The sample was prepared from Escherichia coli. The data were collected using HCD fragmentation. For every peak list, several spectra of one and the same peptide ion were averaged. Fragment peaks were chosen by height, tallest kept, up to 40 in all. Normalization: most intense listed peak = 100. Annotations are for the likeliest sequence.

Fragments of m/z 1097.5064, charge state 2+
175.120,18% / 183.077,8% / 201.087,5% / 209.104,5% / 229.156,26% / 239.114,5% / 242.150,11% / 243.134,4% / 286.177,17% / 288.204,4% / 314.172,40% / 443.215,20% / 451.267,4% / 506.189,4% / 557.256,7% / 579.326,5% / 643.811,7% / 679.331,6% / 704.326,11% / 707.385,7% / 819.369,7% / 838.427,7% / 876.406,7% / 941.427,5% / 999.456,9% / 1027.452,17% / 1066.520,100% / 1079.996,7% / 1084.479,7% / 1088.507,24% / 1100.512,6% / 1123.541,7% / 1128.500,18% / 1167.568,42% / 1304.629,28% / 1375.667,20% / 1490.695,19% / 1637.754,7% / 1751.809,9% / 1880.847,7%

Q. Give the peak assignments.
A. 175.120 y1, 288.204 y2, 451.267 y3, 579.326 y4, 707.385 y5, 838.427 y6, 1066.520 y8, 1167.568 y9, 1304.629 y10, 1375.667 y11, 1490.695 y12, 1637.754 y13, 1751.809 y14, 876.406 y14(2+), 1880.847 y15, 201.087 b2, 314.172 b3, 443.215 b4, 557.256 b5, 704.326 b6, 1027.452 b9, 1128.500 b10, 643.811 y10-18(2+), 679.331 y11-18(2+), 183.077 b2-18, 286.177 a3, 999.456 a9, 1100.512 a10, 1088.507 parent-18(2+), 209.104 AH internal, 239.114 HT internal, 243.134 IE internal, 506.189 ENFD internal

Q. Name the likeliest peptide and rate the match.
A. (ac)-SAIENFDAHTPMMQQYLR (confident)